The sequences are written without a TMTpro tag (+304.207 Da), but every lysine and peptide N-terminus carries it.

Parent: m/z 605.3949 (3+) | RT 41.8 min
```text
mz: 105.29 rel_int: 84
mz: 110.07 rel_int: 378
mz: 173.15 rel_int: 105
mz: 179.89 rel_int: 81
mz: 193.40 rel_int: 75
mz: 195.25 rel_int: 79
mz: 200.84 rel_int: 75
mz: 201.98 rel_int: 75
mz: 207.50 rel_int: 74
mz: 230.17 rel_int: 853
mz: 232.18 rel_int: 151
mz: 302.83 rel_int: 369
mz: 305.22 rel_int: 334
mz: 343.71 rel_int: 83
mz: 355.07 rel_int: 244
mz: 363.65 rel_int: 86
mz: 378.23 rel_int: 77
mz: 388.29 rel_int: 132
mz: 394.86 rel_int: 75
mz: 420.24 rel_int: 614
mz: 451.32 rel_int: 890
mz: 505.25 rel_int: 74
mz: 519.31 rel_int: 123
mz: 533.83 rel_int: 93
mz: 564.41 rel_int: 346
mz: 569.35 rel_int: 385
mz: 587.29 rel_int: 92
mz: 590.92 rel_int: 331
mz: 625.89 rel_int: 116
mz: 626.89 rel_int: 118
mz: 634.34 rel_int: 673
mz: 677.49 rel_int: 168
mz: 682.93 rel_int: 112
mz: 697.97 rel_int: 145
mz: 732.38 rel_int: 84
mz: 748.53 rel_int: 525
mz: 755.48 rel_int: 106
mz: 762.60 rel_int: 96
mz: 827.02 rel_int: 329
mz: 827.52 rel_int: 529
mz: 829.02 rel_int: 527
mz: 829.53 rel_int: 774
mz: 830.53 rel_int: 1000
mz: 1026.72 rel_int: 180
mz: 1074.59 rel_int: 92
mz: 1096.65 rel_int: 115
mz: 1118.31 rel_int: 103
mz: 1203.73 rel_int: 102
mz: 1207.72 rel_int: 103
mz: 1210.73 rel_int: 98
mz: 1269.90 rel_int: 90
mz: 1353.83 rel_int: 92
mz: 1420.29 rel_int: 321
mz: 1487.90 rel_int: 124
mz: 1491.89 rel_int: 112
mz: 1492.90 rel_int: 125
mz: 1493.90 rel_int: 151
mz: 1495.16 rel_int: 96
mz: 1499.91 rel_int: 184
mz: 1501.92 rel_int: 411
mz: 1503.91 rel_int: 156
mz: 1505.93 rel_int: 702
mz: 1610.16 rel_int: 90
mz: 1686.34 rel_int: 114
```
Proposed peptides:
1. DVDKALLK | 0.99
Molecular formula: C64[13C]21H147N13[15N]6O22; Precursor error: +7.4 ppm; Explained intensity: 31%; Bond coverage: 7 of 7; Source protein: Hydroxymethylglutaryl-CoA synthase, mitochondrial (Hmgcs2, P54869); Protein's organism: Mus musculus; Precursor neutral mass: 1813.163 Da; Order not fixed by the main ion series: none
Explained peaks:
m/z 451.32: y1
m/z 564.41: y2
m/z 677.49: y3
m/z 748.53: y4
m/z 590.92: y5++
m/z 697.97: y7++
m/z 420.24: b1
m/z 519.31: b2
m/z 634.34: b3
m/z 533.83: b4++
m/z 569.35: b5++
m/z 625.89: b6++
m/z 305.22: tag ion

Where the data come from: Species sampled: Mus musculus. The sample: run type: fraction series; material: white adipose tissue; fraction: basic pH reverse phase fraction 34. The digest was prepared with trypsin. Setup: Q Exactive HF, HCD.